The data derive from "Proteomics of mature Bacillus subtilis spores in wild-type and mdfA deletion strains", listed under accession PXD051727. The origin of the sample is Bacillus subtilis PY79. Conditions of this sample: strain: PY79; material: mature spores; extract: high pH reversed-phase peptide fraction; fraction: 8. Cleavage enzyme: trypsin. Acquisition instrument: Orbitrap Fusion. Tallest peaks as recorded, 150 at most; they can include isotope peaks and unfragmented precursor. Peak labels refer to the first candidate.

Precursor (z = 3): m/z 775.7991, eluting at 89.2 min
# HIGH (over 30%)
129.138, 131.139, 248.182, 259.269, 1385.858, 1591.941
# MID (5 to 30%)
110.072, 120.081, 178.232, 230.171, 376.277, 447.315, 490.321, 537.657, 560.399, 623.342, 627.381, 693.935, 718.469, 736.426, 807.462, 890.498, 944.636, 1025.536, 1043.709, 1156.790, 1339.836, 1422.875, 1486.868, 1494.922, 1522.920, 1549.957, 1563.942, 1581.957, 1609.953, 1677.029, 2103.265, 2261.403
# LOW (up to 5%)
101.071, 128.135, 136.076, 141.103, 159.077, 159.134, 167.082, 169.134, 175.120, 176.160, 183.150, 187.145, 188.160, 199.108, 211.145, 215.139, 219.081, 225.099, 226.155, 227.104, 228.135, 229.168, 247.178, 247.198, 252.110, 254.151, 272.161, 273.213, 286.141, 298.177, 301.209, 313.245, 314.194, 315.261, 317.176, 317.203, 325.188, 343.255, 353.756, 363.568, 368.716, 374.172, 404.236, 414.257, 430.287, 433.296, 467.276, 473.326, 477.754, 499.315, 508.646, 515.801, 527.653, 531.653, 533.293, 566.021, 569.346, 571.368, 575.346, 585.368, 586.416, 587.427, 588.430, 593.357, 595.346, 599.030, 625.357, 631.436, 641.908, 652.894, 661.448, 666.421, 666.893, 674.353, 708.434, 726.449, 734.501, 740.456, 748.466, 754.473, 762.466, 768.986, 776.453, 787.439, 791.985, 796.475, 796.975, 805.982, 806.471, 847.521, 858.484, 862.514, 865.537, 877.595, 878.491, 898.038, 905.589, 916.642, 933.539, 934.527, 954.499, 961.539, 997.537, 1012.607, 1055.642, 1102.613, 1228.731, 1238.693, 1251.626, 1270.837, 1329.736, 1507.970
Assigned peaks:
m/z 129.138: tag reporter
m/z 131.139: tag reporter
m/z 230.171: cleaved tag
m/z 376.277: y1
m/z 110.072: imm(H)
m/z 1486.868: b11
m/z 1581.957: b12-18
m/z 1422.875: b11-64
m/z 1339.836: b10
m/z 627.381: y3
m/z 490.321: y2
m/z 136.076: imm(Y)
m/z 430.287: b2
m/z 314.194: y3^2+
m/z 726.449: y4
m/z 708.434: y4-18
m/z 666.421: b4-17
m/z 585.368: b8^2+
m/z 128.135: tag reporter
m/z 317.203: b1
m/z 641.908: b9^2+
m/z 754.473: precursor-64^3+
Proposed sequence: [TMT6plex]-SLPRPIYILGM[Oxidation]IVHNK[TMT6plex], 0.90
Mods: a TMT 6/10/11-plex tag on the N-terminus, oxidation on M11 and a TMT 6/10/11-plex tag on K16 | Elemental formula: C102[13C]8H183N25[15N]2O25S | Calculated monoisotopic mass: 2324.3808 Da | Share of listed intensity explained: 22% | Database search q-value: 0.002 | Protein match: 4-hydroxy-3-methylbut-2-enyl diphosphate reductase (ispH, P54473) | Species: Bacillus subtilis | Precursor neutral mass: 2324.375 Da